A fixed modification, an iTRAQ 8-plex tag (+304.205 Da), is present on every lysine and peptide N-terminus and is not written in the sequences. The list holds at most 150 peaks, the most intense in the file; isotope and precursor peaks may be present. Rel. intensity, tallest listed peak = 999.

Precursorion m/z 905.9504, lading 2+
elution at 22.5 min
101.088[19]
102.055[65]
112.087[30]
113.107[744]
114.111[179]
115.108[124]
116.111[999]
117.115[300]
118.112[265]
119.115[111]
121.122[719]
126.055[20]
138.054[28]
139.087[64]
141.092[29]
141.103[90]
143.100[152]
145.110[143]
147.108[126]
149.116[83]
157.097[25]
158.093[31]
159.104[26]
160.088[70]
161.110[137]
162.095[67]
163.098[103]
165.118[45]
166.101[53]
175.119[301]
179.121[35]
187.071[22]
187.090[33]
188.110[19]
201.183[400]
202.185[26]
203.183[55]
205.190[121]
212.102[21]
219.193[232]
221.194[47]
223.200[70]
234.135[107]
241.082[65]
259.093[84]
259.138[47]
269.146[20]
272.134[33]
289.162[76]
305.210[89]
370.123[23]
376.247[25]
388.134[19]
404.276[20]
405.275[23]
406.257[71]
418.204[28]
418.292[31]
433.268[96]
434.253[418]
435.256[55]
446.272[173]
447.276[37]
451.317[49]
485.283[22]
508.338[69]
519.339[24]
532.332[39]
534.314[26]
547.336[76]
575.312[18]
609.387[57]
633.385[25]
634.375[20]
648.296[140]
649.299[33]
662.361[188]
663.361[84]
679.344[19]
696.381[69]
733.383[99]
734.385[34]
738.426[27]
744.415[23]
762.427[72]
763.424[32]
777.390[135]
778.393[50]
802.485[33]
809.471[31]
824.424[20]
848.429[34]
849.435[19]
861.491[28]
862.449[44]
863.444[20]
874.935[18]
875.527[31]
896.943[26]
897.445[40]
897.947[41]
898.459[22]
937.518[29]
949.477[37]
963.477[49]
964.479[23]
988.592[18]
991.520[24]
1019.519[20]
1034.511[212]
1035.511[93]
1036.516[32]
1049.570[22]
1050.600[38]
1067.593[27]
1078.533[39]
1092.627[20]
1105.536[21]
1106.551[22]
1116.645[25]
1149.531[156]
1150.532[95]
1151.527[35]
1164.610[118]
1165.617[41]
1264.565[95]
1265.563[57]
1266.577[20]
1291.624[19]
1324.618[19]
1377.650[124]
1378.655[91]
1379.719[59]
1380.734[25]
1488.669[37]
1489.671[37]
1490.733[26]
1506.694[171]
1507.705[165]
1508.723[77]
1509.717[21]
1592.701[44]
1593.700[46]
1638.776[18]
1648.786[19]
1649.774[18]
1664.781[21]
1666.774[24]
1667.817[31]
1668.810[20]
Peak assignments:
| m/z | ion |
|---|---|
| 102.055 | Imm-E |
| 112.087 | Imm-R-NH3 |
| 113.107 | reporter ion |
| 114.111 | reporter ion |
| 115.108 | reporter ion |
| 116.111 | reporter ion |
| 117.115 | reporter ion |
| 118.112 | reporter ion |
| 119.115 | reporter ion |
| 121.122 | reporter ion |
| 158.093 | y1-NH3 |
| 175.119 | y1 |
| 259.138 | y2-NH3 |
| 305.210 | cleaved tag |
| 406.257 | a1 |
| 434.253 | b1 |
| 435.256 | b1 iso1 |
| 446.272 | y4 |
| 447.276 | y4 iso1 |
| 519.339 | a2 |
| 547.336 | b2 |
| 575.312 | y5 |
| 634.375 | a3 |
| 662.361 | b3 |
| 663.361 | b3 iso1 |
| 733.383 | y7 |
| 734.385 | y7 iso1 |
| 777.390 | b4 |
| 778.393 | b4 iso1 |
| 848.429 | b5 |
| 849.435 | b5 iso1 |
| 896.943 | prec-H2O^2 |
| 897.445 | prec-NH3^2 |
| 897.947 | prec-NH3^2 iso1 |
| 949.477 | b6 |
| 963.477 | y9 |
| 964.479 | y9 iso1 |
| 1034.511 | y10 |
| 1035.511 | y10 iso1 |
| 1036.516 | y10 iso2 |
| 1149.531 | y11 |
| 1150.532 | y11 iso1 |
| 1151.527 | y11 iso2 |
| 1264.565 | y12 |
| 1265.563 | y12 iso1 |
| 1266.577 | y12 iso2 |
| 1377.650 | y13 |
| 1378.655 | y13 iso1 |
Putative peptide: ELDDATEASEGLTR
P(correct): 0.99
Formula: C67[13C]7H123N20[15N]O31; Calculated mass: 1809.8899 Da; Precursor error: -2.0 ppm; Matched intensity: 56%; Precursor neutral mass: 1809.886 Da

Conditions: The sample under study is from Acanthochromis polyacanthus. Sample conditions: material: whole brain; time: juvenile, 5 weeks old; extract: protein, tryptic peptides, SCX fractionated; mixed channels: control and elevated CO2 (short-term, long-term, inter-generational) for sensitive and tolerant parental phenotypes. Digest: trypsin. Acquired on Q Exactive HF.